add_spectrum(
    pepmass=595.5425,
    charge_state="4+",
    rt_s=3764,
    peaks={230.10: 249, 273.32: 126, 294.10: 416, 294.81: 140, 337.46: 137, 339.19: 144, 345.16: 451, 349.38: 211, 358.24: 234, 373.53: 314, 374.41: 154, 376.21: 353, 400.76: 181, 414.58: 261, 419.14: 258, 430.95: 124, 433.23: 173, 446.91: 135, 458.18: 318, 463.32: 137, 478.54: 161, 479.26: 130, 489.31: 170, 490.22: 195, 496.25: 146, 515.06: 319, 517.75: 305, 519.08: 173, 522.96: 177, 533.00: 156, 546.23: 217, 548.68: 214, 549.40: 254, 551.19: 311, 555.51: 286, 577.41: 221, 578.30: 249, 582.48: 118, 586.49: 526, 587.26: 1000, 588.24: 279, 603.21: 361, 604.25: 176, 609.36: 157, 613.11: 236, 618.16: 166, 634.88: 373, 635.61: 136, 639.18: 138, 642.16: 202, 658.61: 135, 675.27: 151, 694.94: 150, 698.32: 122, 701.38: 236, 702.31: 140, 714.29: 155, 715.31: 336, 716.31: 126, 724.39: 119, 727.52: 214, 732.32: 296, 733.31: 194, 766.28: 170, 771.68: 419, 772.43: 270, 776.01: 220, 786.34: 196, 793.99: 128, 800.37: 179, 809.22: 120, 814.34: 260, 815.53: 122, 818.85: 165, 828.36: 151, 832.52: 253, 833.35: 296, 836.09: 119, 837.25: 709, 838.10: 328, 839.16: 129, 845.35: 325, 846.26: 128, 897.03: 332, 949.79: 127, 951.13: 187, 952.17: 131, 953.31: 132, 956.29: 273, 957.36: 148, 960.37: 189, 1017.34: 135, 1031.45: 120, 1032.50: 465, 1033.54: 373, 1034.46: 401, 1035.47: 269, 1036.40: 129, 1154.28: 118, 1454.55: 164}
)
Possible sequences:
1. (+229.16)-C(+57.02)ESC(+57.02)APGYEGNPIQPGGK(+229.16) (99%)
Formula: C95[13C]8H161N25[15N]2O33S2
Precursor mass error: +0.3 ppm
Bonds covered: 13 of 17
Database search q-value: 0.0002
Protein match: Basement membrane-specific heparan sulfate proteoglycan core protein (HSPG2, P98160)
Protein's organism: Homo sapiens
Observed mass: 2378.141 Da
Order taken from the database: C1-E2, S3-C4, P6-G7, G10-N11
Peak annotations: y4 = 587.26; b5 = 837.25; y13^2 = 771.68; y4^2 = 294.10; y1 = 376.21; y5 = 715.31; b14^2 = 897.03; b5+i = 838.10; y4+i = 588.24; a3 = 578.30; y10^2 = 613.11; y5^2 or y1-H2O = 358.24; y9^2 = 548.68; b9^2 = 642.16; y3 = 490.22; b2 = 519.08; y2 = 433.23; b4 = 766.28; b11 = 1454.55; y6 = 828.36; y11^2 = 694.94; y7^2 = 463.32; y5+i = 716.31; y5-NH3 = 698.32; b8 = 1154.28

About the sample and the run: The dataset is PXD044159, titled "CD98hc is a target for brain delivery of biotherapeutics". Sampled organism(s): Homo sapiens. Protease for the digest: trypsin. Run on Orbitrap Fusion, fragmented with CID. Fragment tolerance: 0.5 m/z.